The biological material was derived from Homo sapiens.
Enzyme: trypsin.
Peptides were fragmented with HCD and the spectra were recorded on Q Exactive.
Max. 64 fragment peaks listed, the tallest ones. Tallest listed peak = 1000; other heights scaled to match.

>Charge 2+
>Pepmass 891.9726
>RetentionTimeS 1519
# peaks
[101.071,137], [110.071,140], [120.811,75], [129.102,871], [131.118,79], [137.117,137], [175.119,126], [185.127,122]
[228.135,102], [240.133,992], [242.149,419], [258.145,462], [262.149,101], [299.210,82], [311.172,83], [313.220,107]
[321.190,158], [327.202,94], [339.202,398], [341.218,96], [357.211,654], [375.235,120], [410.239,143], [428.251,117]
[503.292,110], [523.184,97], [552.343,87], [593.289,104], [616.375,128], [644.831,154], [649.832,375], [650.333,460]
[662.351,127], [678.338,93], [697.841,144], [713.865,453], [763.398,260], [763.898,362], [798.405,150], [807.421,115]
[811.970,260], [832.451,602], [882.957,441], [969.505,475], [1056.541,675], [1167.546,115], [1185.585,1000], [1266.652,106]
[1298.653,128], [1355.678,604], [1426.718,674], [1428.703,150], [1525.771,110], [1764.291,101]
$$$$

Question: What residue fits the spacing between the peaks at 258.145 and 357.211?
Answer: The gap comes to 99.066. The residue that fits is valine (V), residue mass 99.068.

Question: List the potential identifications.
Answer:
#1 EKVAGIESHSELQISR, very high, 99%

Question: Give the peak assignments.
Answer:
m/z 101.071: Q immonium
m/z 110.071: H immonium
m/z 175.119: y1
m/z 228.135: int(VAG)
m/z 240.133: b2-H2O
m/z 242.149: int(LQ)
m/z 258.145: b2
m/z 262.149: y2
m/z 339.202: b3-H2O
m/z 341.218: int(VAGI)
m/z 357.211: b3
m/z 375.235: y3
m/z 410.239: b4-H2O
m/z 428.251: b4
m/z 503.292: y4
m/z 593.289: y10++
m/z 616.375: y5
m/z 649.832: y11++
m/z 650.333: y11++ isotope
m/z 678.338: y12++
m/z 713.865: y13++
m/z 763.398: y14++
m/z 763.898: y14++ isotope
m/z 832.451: y7
m/z 882.957: p-H2O++
m/z 969.505: y8
m/z 1056.541: y9
m/z 1167.546: b11
m/z 1185.585: y10
m/z 1298.653: y11
m/z 1355.678: y12
m/z 1426.718: y13
m/z 1525.771: y14

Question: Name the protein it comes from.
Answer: Nuclear mitotic apparatus protein 1 (NUMA1, Q14980), residues 854 to 869.

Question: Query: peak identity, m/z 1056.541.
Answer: The ion observed at m/z 1056.541 is y9. It represents the last 9 residues (SHSELQISR), charge 1+.